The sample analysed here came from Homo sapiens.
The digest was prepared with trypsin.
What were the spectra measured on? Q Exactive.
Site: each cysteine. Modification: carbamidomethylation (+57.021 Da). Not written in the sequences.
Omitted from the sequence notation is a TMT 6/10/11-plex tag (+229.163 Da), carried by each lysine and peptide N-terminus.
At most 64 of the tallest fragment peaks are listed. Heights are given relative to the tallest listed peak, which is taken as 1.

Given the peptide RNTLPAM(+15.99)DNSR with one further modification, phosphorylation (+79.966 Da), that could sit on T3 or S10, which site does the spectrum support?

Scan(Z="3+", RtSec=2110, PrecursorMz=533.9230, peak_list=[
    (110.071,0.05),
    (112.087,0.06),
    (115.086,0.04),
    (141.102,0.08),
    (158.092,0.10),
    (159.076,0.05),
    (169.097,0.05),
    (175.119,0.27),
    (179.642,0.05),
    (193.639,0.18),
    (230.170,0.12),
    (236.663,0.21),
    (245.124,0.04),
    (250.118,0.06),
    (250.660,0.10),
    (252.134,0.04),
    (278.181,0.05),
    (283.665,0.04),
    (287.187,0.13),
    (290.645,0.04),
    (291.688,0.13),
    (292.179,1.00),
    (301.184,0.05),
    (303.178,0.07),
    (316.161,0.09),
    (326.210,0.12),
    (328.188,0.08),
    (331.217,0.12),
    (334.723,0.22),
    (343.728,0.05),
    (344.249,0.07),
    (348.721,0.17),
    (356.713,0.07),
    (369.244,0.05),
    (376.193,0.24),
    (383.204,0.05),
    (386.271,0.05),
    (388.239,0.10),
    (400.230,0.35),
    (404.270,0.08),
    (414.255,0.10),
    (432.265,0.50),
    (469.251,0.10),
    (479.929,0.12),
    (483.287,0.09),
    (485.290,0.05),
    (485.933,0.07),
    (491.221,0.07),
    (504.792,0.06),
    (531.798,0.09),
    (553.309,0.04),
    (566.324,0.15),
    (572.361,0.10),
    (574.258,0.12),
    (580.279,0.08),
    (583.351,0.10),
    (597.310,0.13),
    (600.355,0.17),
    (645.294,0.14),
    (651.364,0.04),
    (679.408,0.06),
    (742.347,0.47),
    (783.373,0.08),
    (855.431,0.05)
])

With the modification on T3 there is a fit to y3 at 376.193 and y4 at 491.221; with it on S10 there is not. The modification is assigned to T3: RNT(+79.97)LPAM(+15.99)DNSR.

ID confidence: high
Peaks accounted for: 175.119 (y1); 376.193 (y3); 491.221 (y4); 386.271 (b1); 193.639 (b1 2+); 250.660 (b2 2+); 158.092 (y1-NH3); 245.124 (y2-NH3); 574.258 (y5-CH4SO); 645.294 (y6-CH4SO); 742.347 (y7-CH4SO); 855.431 (y8-CH4SO); 483.287 (b2-NH3); 583.351 (b3-H3PO4); 292.179 (b3-H3PO4 2+); 348.721 (b4-H3PO4 2+); 112.087 (Imm-R-NH3); 230.170 (whole tag)